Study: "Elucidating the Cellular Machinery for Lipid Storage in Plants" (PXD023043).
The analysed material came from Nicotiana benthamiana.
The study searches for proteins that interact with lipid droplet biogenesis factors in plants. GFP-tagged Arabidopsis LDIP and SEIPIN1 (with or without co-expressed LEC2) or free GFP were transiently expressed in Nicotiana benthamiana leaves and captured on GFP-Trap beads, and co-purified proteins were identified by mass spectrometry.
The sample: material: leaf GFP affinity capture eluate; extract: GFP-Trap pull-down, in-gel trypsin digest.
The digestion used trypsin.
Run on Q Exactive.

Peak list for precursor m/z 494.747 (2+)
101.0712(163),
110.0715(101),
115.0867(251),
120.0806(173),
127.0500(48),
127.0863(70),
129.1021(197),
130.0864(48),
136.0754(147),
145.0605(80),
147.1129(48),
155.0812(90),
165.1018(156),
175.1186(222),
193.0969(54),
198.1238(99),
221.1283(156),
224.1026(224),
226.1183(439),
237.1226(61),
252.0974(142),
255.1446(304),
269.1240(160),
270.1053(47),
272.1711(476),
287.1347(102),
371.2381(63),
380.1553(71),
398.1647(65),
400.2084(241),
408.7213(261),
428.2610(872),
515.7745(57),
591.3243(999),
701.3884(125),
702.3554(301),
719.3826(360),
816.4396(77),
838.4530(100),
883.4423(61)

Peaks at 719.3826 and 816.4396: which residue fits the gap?
The residue matching the gap of 97.0570 is proline (P), residue mass 97.0528.

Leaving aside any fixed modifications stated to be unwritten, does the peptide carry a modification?
No modifications to list.

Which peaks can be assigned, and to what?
{"175.12": "y1", "272.17": "y2", "371.24": "y3", "428.26": "y4", "591.32": "y5", "719.38": "y6", "816.44": "y7", "408.72": "y7²⁺", "270.11": "b3", "398.16": "b4", "255.14": "y2-NH3", "702.36": "y6-NH3", "400.21": "y7-NH3²⁺", "252.10": "b3-H2O", "380.16": "b4-H2O", "145.06": "a2", "127.09": "internal GP-CO", "155.08": "internal GP", "198.12": "internal PQ-CO", "226.12": "internal PQ", "101.07": "Imm-Q", "136.08": "Imm-Y"}

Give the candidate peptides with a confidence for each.
1. DGPQYGVPR, probability 0.99

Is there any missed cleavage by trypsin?
No missed cleavages.